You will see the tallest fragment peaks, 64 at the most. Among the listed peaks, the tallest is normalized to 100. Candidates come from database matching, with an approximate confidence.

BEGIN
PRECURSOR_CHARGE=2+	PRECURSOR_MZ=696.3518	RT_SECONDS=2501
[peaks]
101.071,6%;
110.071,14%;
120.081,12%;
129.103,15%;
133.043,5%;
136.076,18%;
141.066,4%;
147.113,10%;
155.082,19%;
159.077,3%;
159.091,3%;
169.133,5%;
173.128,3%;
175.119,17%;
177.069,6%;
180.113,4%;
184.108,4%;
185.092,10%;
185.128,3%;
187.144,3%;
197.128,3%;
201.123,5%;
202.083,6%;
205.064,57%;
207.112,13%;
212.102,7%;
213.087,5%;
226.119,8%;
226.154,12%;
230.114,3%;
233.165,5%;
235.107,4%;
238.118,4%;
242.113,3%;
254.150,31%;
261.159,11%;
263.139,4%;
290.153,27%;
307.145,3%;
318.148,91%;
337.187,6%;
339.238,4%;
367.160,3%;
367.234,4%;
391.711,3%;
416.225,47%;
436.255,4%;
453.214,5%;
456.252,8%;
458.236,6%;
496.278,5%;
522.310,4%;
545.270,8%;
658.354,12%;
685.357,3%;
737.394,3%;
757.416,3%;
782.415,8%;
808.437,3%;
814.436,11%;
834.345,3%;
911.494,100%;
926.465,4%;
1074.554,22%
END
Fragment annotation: 136.076: imm(Y), 141.066: b2-CH4SO+, 155.082: int(PG), 175.119: y1+, 177.069: a2+, 205.064: b2+, 242.113: int(PGS), 254.150: b3-CH4SO+, 290.153: a3+, 318.148: b3+, 367.234: int(PGVL), 416.225: y4+, 456.252: y9++, 496.278: int(PGVLE), 545.270: y5+, 658.354: y6+, 757.416: y7+, 814.436: y8+, 911.494: y9+, 1074.554: y10+
Candidate: M(+15.99)GLYPGVLEPGSR
Match probability: 0.99
PTMs: oxidation on M1
Calculated mass: 1390.6915 Da
Error: -1.8 ppm
Share of listed intensity explained: 66%
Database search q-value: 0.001
Precursor neutral mass: 1390.689 Da
Order not fixed by the main ion series: M1-G2, P10-S12

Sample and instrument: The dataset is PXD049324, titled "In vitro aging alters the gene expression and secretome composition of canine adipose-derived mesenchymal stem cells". This sample is of Canis lupus familiaris origin. Experimental condition: strain: adipose-derived mesenchymal stem cells; material: secretome (conditioned culture medium); health: healthy donor; medium: serum-free DMEM low glucose, 48 h; extract: TCA/deoxycholate protein precipitation, trypsin digest. Cleaved with trypsin. The instrument was Q Exactive Plus.